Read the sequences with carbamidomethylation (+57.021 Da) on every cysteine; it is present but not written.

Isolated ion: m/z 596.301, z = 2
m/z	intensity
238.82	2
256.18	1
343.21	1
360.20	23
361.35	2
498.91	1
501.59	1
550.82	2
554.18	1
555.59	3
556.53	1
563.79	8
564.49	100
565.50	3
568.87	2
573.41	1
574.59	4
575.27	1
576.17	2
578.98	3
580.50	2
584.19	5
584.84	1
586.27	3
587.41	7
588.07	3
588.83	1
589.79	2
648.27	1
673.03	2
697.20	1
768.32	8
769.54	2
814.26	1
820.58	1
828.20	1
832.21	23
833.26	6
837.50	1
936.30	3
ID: VRVM[+15.9949]TNDQGR
Posterior probability: 0.90
Other contenders: none found
Modified residues: oxidation on M4
Monoisotopic mass: 1190.5826 Da
Matched intensity: 28%
Backbone bonds with an ion: 2 of 9
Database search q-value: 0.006
From protein: Translation initiation factor IF-2 (infB, A0A2T5IKA0)
Measured neutral mass: 1190.587 Da
Residues whose order the peaks leave open: V1-R2, V3-D7, Q8-R10
Fragment annotation: 360.20 is y3; 361.35 is y3 isotope; 586.27 is b5-NH3; 587.41 is parent-H2O++; 832.21 is b7; 833.26 is b7 isotope; 936.30 is y8

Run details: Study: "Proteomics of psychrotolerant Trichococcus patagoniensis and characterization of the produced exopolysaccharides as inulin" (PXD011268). The sample derives from Trichococcus patagoniensis. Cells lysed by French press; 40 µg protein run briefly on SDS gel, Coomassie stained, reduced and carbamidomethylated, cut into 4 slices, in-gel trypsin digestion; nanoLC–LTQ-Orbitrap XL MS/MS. Conditions of this sample: strain: DSM 18806T; material: cells; treatment: growth at 0 °C; extract: French press lysate, in-gel tryptic digest; fraction: gel slice a. Protein digestion was performed with trypsin. Which fragmentation method? CID. Fragment tolerance: 0.5 m/z.